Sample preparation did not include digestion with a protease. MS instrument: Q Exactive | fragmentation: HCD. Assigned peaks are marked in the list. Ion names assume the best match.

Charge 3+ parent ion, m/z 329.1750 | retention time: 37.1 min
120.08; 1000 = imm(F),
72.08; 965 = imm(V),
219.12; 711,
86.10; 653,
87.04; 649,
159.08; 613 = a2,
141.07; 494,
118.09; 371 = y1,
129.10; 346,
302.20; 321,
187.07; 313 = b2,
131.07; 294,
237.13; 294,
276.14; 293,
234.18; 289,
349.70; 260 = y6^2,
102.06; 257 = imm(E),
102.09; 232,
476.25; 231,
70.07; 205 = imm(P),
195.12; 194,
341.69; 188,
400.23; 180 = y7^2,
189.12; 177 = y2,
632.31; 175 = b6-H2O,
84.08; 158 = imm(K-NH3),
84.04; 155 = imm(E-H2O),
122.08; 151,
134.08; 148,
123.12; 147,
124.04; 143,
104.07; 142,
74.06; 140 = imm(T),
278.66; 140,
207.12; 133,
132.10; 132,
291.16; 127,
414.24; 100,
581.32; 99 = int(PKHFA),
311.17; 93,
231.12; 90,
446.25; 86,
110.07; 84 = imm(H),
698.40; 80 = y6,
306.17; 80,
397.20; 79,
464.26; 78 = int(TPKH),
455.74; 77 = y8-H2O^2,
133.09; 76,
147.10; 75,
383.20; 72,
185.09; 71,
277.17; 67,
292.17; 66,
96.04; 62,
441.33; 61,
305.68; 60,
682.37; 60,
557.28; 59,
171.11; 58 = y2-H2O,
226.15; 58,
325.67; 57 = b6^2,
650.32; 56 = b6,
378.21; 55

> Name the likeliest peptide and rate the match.
1. GETPKHFAV - confident, 99%